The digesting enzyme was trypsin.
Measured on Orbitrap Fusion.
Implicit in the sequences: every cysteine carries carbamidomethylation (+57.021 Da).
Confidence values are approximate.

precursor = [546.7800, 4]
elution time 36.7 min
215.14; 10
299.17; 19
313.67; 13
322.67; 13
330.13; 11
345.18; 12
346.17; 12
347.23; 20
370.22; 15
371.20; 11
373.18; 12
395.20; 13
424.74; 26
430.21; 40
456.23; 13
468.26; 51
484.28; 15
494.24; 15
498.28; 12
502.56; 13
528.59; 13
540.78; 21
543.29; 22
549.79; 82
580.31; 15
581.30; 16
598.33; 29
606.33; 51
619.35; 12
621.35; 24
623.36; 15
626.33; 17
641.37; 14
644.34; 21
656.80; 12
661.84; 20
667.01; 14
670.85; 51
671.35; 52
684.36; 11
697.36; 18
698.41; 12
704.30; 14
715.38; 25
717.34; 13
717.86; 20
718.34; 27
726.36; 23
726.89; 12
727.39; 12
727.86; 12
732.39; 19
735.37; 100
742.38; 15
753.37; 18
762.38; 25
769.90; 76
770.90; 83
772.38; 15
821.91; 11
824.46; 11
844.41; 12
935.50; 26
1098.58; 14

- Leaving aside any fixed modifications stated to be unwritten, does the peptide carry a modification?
  Negative.

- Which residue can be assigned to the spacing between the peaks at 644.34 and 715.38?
  Here the gap is 71.04, a match for alanine (A) with its residue mass of 71.04.

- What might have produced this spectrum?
  #1 MGLQLTAEEIYSINHHSLK - firm, 99%

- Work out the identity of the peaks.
    299.17 int. GLQ
  347.23 y3+
  424.74 y7++
  430.21 b4+
  468.26 y8++
  484.28 y4+
  540.78 y9-H2O++
  543.29 b5+
  549.79 y9++
  606.33 y10++
  621.35 y5+
  626.33 b6-H2O+
  644.34 b6+
  661.84 y11-H2O++
  670.85 y11++
  671.35 y11++ M+1
  697.36 b7-H2O+
  715.38 b7+
  726.36 y12-H2O++
  735.37 y12++
  762.38 y13-NH3++
  770.90 y13++
  844.41 b8+
  935.50 y8+
  1098.58 y9+